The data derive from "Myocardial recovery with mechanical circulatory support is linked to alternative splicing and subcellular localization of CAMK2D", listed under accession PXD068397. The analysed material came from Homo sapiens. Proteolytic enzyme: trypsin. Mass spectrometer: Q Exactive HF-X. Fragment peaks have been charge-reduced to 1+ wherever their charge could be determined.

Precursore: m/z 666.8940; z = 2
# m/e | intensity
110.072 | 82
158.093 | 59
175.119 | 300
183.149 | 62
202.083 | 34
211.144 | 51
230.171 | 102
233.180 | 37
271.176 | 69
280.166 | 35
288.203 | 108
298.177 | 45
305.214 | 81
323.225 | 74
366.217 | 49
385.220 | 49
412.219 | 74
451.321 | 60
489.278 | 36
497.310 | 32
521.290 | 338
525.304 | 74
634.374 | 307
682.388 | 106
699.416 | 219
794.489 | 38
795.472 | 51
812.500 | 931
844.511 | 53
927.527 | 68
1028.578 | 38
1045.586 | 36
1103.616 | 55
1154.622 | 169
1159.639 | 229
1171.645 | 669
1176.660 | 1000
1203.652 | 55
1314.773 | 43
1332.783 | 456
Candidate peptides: {"(+304.21)-TDIPISNIR": 0.99}
Modified residues: a TMTpro tag on the N-terminus
Monoisotopic mass: 1331.7734 Da
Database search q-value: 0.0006
Measured neutral mass: 1331.773 Da
Cleavage: one end was not made by the enzyme
Order not fixed by the main ion series: P4-I5, S6-N7
Peak assignments: y(7) 812.50, prec 1332.78, b(2) 521.29, b(3) 634.37, y(1) 175.12, y(6) 699.42, y(2) 288.20, y(6)-NH3 682.39, intact tag 305.21, internal PISNI 525.30, internal PISN 412.22, y(2)-NH3 271.18, y(8) 927.53, internal IP-CO 183.15, y(1)-NH3 158.09, b(5) 844.51, internal IP 211.14, y(7)-NH3 795.47, y(3)-NH3 385.22, internal PIS 298.18, y(7)-H2O 794.49, y(4) 489.28, b(7) 1045.59, internal PIS-H2O 280.17, internal SN 202.08